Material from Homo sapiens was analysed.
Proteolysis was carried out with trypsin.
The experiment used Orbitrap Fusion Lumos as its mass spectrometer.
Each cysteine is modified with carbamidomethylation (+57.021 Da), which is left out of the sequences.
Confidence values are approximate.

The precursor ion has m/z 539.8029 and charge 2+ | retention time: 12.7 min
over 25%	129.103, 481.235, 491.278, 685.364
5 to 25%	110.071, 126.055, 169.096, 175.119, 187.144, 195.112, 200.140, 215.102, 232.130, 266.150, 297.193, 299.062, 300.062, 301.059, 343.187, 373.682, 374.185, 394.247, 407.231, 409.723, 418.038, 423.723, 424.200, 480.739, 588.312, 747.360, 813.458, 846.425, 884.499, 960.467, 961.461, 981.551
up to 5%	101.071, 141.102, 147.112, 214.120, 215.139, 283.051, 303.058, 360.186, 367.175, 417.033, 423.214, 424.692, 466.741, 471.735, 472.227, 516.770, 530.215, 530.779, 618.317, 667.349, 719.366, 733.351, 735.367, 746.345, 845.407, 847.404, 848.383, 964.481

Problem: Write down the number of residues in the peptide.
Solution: 10 residues.

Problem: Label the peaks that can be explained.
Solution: 101.071 -> imm. Q, 175.119 -> y1, 195.112 -> b2, 266.150 -> b3, 297.193 -> int PAK, 343.187 -> y6 2+, 394.247 -> b4, 407.231 -> y7 2+, 491.278 -> y9 2+, 588.312 -> y5, 667.349 -> y6-H2O, 685.364 -> y6, 813.458 -> y7, 884.499 -> y8, 981.551 -> y9

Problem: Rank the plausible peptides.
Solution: PPAKPPSTQR (confident, 99%)